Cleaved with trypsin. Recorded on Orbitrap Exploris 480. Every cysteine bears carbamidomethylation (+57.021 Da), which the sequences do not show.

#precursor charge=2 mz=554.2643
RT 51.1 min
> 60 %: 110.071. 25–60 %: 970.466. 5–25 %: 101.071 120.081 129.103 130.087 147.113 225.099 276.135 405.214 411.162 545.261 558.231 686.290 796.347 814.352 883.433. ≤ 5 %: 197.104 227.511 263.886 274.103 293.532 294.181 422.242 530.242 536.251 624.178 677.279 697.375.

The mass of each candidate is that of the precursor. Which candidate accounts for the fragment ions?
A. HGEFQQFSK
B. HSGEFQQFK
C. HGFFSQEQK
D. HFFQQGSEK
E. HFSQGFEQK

Answer: B
Compare the matched b and y ions: 2 for A, 11 for B, 2 for C, 2 for D and 2 for E.

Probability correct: 99%
Marked peaks: 101.07 [Imm-Q], 110.07 [Imm-H], 120.08 [Imm-F], 129.10 [y1-H2O], 130.09 [y1-NH3], 147.11 [y1], 197.10 [a2], 225.10 [b2], 274.10 [internal SGE], 276.14 [internal FQ], 294.18 [y2], 405.21 [y3-NH3], 411.16 [b4], 422.24 [y3], 545.26 [precursor-H2O^2], 558.23 [b5], 686.29 [b6], 697.38 [y5], 796.35 [b7-H2O], 814.35 [b7], 883.43 [y7], 970.47 [y8]